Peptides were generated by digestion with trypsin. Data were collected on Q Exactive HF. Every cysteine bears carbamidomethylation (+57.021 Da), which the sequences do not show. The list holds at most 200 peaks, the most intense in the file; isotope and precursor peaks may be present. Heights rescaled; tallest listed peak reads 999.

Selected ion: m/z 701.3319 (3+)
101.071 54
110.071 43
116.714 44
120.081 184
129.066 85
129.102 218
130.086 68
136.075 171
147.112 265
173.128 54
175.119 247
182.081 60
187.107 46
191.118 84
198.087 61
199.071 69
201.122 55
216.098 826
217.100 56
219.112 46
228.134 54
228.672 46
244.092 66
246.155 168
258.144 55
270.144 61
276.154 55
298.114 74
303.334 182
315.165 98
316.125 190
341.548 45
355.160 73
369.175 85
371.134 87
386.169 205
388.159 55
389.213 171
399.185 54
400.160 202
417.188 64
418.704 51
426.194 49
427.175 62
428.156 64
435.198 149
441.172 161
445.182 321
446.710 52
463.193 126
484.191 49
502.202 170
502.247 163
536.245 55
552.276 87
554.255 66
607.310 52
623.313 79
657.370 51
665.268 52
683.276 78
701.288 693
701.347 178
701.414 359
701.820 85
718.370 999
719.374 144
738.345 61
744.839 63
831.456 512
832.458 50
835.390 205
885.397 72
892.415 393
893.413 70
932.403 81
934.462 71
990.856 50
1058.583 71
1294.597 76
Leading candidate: TNVEVAGHTDSVGPDAYNQK 99%
Modifications: none | Chemical formula: C88H136N26O34 | Mass error: +1.3 ppm | Bond coverage: 11 of 19 | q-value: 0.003 | Observed mass: 2100.974 Da | Residues the ladder does not order: T1-N2, E4-A6, G7-H8, T9-V12, N18-Q19
Ions assigned: [(101.07, "Q immonium"), (110.07, "H immonium"), (129.10, "y1-18"), (130.09, "y1-17"), (136.08, "Y immonium"), (147.11, "y1"), (198.09, "b2-18"), (199.07, "b2-17"), (216.10, "b2"), (217.10, "b2 isotope"), (228.13, "int(VAG)"), (258.14, "y2-17"), (315.17, "b3"), (369.18, "int(VGPD)"), (389.21, "y3"), (426.19, "b4-18"), (441.17, "int(HTDS)"), (446.71, "y8^2+"), (552.28, "y4"), (623.31, "y5"), (738.35, "y6"), (744.84, "y14^2+"), (835.39, "y7"), (885.40, "y17-18^2+"), (892.42, "y8"), (893.41, "y8 isotope"), (1294.60, "y12")]